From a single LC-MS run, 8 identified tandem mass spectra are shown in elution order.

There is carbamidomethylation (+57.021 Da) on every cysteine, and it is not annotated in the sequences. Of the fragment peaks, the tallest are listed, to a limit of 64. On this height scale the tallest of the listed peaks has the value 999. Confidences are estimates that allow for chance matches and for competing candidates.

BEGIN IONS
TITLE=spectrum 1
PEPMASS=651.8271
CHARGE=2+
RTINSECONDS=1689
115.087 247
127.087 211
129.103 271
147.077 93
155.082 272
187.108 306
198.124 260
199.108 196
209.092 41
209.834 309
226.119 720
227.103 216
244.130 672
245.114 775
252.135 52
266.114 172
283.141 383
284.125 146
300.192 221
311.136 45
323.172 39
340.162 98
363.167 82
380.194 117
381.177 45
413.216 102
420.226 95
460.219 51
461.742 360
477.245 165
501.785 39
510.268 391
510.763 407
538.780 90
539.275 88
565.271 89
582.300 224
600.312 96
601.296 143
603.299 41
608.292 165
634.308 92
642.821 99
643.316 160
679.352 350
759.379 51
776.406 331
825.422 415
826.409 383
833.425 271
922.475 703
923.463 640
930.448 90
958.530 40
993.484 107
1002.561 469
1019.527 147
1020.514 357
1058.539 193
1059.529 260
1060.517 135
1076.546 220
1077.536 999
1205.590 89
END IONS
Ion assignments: 245.114 [y2], 601.296 [y6], 826.409 [y8], 923.463 [y9], 1020.514 [y10], 510.763 [y10++], 1077.536 [y11], 539.275 [y11++], 1205.590 [y12], 603.299 [y12++], 226.119 [b2], 283.141 [b3], 380.194 [b4], 477.245 [b5], 759.379 [b8], 930.448 [b10], 1058.539 [b11], 227.103 [y2-H2O], 1060.517 [y11-NH3], 209.092 [b2-NH3], 266.114 [b3-NH3], 363.167 [b4-NH3], 460.219 [b5-NH3], 198.124 [a2], 642.821 [precursor-H2O++], 643.316 [precursor-NH3++], 127.087 [GP-CO internal], 155.082 [GP internal], 252.135 [GPP internal], 323.172 [PPQ internal], 340.162 [PQGG internal], 420.226 [PPPQ internal], 582.300 [PQGGNK internal]
Candidate: PQGPPPQGGNKPQ(deam)
Confidence: 90%
Calculated monoisotopic mass: 1301.6364 Da; Backbone bonds with an ion: 9 of 12

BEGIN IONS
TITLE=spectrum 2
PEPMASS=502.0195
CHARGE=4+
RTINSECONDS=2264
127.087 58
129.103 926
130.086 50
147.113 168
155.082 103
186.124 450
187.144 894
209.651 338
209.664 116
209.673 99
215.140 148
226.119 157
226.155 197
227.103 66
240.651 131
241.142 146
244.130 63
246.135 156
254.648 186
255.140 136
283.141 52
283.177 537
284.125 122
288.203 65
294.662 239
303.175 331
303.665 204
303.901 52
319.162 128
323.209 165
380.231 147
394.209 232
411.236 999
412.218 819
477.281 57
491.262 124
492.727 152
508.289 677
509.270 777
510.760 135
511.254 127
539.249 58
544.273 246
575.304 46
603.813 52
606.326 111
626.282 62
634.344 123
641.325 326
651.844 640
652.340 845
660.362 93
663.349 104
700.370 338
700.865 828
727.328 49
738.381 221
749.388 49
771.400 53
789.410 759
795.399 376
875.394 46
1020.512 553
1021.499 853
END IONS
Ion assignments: 147.113 [y1], 319.162 [y3], 544.273 [y5], 641.325 [y6], 738.381 [y7], 795.399 [y8], 1021.499 [y10], 511.254 [y10++], 575.304 [y11++], 603.813 [y12++], 652.340 [y13++], 700.865 [y14++], 749.388 [y15++], 226.155 [b2], 411.236 [b4], 508.289 [b5], 254.648 [b5++], 303.175 [b6++], 634.344 [b13++], 129.103 [y1-H2O], 130.086 [y1-NH3], 244.130 [y2-H2O], 789.410 [y16-NH3++], 394.209 [b4-NH3], 491.262 [b5-NH3], 246.135 [b5-NH3++], 294.662 [b6-NH3++], 771.400 [b16-NH3++], 127.087 [GP-CO internal], 155.082 [GP internal], 186.124 [GK internal], 226.119 [PQ internal], 227.103 [PQ(deam) internal], 283.141 [PQG internal], 283.177 [PGK internal], 284.125 [PQ(deam)G internal], 380.231 [PPGK internal], 412.218 [GKPQ(deam) internal], 477.281 [PPPGK internal], 509.270 [PGKPQ(deam) internal], 606.326 [PPGKPQ(deam) internal]
Candidate: KPQGPPPPGKPQ(deam)GPPPQGDK
Confidence: 90%
Other possibilities: KPQ(deam)GPPPPGKPQGPPPQGDK, probability 5%
Calculated monoisotopic mass: 2004.0429 Da; Backbone bonds with an ion: 14 of 19

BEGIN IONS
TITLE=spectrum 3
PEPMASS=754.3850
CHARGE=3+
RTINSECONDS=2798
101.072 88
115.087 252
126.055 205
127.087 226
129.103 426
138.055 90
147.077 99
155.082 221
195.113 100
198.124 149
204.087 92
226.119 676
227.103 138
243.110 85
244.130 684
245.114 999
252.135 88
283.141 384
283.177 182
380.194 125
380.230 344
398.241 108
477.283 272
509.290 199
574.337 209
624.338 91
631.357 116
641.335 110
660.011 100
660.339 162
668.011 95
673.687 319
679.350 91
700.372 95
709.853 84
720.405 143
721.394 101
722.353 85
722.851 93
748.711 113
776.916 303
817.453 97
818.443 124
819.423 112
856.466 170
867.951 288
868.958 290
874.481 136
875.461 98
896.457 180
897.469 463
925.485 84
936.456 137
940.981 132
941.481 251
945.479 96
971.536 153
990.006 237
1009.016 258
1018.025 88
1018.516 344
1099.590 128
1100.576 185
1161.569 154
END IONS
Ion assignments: 245.114 [y2], 624.338 [y6], 721.394 [y7], 818.443 [y8], 875.461 [y9], 1100.576 [y11], 700.372 [y14++], 941.481 [y18++], 990.006 [y19++], 660.339 [y19+++], 1018.516 [y20++], 679.350 [y20+++], 226.119 [b2], 283.141 [b3], 380.194 [b4], 1161.569 [b11], 722.353 [b14++], 1009.016 [b20++], 227.103 [y2-H2O], 936.456 [b19-NH3++], 198.124 [a2], 748.711 [precursor-NH3+++], 252.135 [GPP internal], 283.177 [PGK internal], 380.230 [PPGK internal], 477.283 [PPPGK internal], 574.337 [PPPPGK internal], 101.072 [immonium Q], 722.851 [b14++ isotope]
Candidate: PQGPPQQEGNKPQGPPPPGKPQ(deam)
Confidence: 85%
Other possibilities: anything else, probability 15%
Calculated monoisotopic mass: 2260.1236 Da; Backbone bonds with an ion: 10 of 21

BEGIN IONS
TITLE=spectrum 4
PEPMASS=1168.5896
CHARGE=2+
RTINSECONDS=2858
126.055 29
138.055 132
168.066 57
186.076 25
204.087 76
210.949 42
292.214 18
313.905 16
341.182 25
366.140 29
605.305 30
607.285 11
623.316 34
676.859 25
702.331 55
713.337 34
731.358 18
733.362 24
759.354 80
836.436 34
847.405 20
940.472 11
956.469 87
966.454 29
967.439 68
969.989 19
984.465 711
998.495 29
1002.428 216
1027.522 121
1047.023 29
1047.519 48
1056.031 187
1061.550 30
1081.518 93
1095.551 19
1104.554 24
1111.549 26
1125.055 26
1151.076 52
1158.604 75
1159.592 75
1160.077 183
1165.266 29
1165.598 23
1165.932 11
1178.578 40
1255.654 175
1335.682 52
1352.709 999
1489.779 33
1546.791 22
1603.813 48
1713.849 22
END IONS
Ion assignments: 341.182 [y3], 623.316 [y6], 836.436 [y8], 1061.550 [y10], 1158.604 [y11], 1255.654 [y12], 1352.709 [y13], 676.859 [y13++], 1489.779 [y14], 1546.791 [y15], 1603.813 [y16], 1027.522 [y20++], 1056.031 [y21++], 605.305 [b6], 733.362 [b7], 847.405 [b9], 984.465 [b10], 1081.518 [b11], 1178.578 [b12], 1713.849 [b17], 969.989 [b19++], 998.495 [b20++], 1047.023 [b21++], 1095.551 [b22++], 1335.682 [y13-NH3], 1047.519 [y21-NH3++], 1111.549 [y22-NH3++], 966.454 [b10-H2O], 967.439 [b10-NH3], 956.469 [a10], 1159.592 [precursor-H2O++], 1160.077 [precursor-NH3++]
Candidate: PQGPPQQGGHPPPPQGRPQGPPQ
Confidence: 99%
Calculated monoisotopic mass: 2335.1570 Da; Backbone bonds with an ion: 16 of 22

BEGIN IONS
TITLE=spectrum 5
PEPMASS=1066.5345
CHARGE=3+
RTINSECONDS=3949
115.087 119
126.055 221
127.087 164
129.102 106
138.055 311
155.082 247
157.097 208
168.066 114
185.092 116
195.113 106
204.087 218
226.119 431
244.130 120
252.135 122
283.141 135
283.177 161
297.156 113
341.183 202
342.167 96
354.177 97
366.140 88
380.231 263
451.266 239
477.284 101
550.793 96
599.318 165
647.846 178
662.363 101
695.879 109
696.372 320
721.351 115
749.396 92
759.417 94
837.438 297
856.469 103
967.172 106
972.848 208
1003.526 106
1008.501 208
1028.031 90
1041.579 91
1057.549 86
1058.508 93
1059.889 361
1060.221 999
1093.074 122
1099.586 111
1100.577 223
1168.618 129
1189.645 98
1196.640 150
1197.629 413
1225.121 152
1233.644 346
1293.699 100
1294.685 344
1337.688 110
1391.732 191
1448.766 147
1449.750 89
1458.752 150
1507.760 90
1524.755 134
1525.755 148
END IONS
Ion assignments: 244.130 [y2], 341.183 [y3], 721.351 [y7], 1003.526 [y10], 1100.577 [y11], 550.793 [y11++], 1197.629 [y12], 599.318 [y12++], 1294.685 [y13], 647.846 [y13++], 1391.732 [y14], 696.372 [y14++], 1448.766 [y15], 837.438 [y17++], 1225.121 [y25++], 1458.752 [y30++], 185.092 [b2], 749.396 [b8], 1168.618 [b12], 1524.755 [b16], 226.119 [y2-H2O], 157.097 [a2], 252.135 [PPG internal], 283.141 [PQG internal], 283.177 [PGK internal], 354.177 [QPQ internal], 380.231 [PPGK internal], 477.284 [PPGKP internal], 1525.755 [b16 isotope]
Candidate: SPPGKPQGPPPQGGNQPQGPPPPPGKPQ(deam)GPPPQ
Confidence: 90%
Calculated monoisotopic mass: 3196.6054 Da; Backbone bonds with an ion: 14 of 32

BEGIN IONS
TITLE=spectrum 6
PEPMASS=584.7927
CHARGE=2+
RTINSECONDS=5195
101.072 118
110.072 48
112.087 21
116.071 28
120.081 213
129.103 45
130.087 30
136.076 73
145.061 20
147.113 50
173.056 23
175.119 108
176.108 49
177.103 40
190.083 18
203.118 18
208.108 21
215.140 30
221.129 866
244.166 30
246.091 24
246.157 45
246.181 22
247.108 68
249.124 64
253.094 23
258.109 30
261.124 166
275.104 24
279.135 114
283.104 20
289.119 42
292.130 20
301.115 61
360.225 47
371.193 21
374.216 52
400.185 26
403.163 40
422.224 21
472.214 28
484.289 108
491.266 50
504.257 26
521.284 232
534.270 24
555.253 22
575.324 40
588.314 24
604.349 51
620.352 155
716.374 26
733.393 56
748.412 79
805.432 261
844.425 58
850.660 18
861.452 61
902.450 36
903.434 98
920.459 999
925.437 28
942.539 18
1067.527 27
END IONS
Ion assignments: 175.119 [y1], 246.157 [y2], 374.216 [y3], 521.284 [y4], 620.352 [y5], 748.412 [y6], 805.432 [y7], 920.459 [y8], 1067.527 [y9], 534.270 [y9++], 249.124 [b2], 504.257 [y4-NH3], 903.434 [y8-NH3], 403.163 [b4-H2O], 221.129 [a2], 145.061 [N(deam)G-CO internal], 173.056 [N(deam)G internal], 301.115 [N(deam)GQ internal], 400.185 [N(deam)GQV internal], 101.072 [immonium Q], 112.087 [immonium R-NH3], 120.081 [immonium F]
Candidate: TFN(deam)GQVFQAR
Confidence: 99%
Calculated monoisotopic mass: 1167.5673 Da; Backbone bonds with an ion: 9 of 9

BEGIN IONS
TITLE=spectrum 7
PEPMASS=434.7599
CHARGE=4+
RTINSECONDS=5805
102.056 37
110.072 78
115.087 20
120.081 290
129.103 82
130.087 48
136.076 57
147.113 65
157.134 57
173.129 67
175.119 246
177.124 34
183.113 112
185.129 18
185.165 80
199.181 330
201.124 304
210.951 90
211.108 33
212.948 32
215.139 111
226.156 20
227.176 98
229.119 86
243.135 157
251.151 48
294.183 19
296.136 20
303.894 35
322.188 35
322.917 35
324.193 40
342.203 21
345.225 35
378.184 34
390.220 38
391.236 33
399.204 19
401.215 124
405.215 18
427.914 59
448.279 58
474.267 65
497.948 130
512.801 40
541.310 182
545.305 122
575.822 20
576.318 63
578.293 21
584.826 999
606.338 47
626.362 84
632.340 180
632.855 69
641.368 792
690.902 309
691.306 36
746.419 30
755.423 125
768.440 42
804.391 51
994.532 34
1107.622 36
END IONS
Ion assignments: 175.119 [y1], 401.215 [y3], 626.362 [y5], 448.279 [y7++], 512.801 [y8++], 342.203 [y8+++], 541.310 [y9++], 584.826 [y10++], 390.220 [y10+++], 641.368 [y11++], 427.914 [y11+++], 690.902 [y12++], 755.423 [y13++], 227.176 [b2], 575.822 [y10-H2O++], 576.318 [y10-NH3++], 632.855 [y11-NH3++], 746.419 [y13-H2O++], 199.181 [a2], 173.129 [IS-CO internal], 183.113 [IS-H2O internal], 201.124 [IS internal], 211.108 [EV-H2O internal], 215.139 [LE-CO internal], 226.156 [PK internal], 229.119 [EV internal], 243.135 [LE internal], 102.056 [immonium E]
Candidate: LLEVISGERLPKPER
Confidence: 99%
Calculated monoisotopic mass: 1734.9992 Da; Backbone bonds with an ion: 10 of 14

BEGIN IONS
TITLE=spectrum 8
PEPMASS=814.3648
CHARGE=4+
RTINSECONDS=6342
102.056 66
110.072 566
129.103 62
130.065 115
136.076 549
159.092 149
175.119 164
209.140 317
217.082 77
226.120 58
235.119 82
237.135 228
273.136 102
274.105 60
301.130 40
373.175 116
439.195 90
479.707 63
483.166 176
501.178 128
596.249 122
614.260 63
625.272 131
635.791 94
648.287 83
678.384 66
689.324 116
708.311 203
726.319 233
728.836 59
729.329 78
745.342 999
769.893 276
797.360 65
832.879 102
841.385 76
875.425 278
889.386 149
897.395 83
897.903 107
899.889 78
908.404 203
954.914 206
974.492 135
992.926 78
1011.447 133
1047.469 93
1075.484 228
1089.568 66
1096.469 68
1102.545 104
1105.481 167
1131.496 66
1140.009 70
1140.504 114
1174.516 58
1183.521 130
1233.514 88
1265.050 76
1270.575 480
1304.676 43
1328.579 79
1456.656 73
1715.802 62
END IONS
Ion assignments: 175.119 [y1], 648.287 [y6], 745.342 [y7], 373.175 [y7++], 908.404 [y8], 1270.575 [y11], 635.791 [y11++], 1456.656 [y12], 728.836 [y12++], 797.360 [y13++], 832.879 [y14++], 897.395 [y15++], 954.914 [y16++], 1011.447 [y17++], 1075.484 [y19++], 1140.009 [y20++], 1183.521 [y21++], 1265.050 [y22++], 237.135 [b2], 439.195 [b4], 625.272 [b5], 726.319 [b6], 889.386 [b7], 1233.514 [b11], 899.889 [b16++], 992.926 [b17++], 1105.481 [b19++], 1131.496 [y20-NH3++], 1174.516 [y21-H2O++], 708.311 [b6-H2O], 479.707 [b8-H2O++], 1328.579 [b12-H2O], 1096.469 [b19-H2O++], 209.140 [a2], 217.082 [SE internal], 226.120 [PQ internal], 273.136 [HY-CO internal], 274.105 [SEG internal], 301.130 [HY internal], 102.056 [immonium E], 110.072 [immonium H], 136.076 [immonium Y], 159.092 [immonium W], 897.903 [y15++ isotope], 1140.504 [y20++ isotope]
Candidate: HVSDWTYSEGALDEAHWPQHYPACGGQR
Confidence: 99%
Calculated monoisotopic mass: 3253.4060 Da; Backbone bonds with an ion: 19 of 27

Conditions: Sampled organism(s): Homo sapiens. The sample: material: stimulated saliva; extract: LysC and trypsin digest; method: nano-LC C18 reversed phase, Q Exactive HF, top12 DDA HCD. Fragmentation = HCD.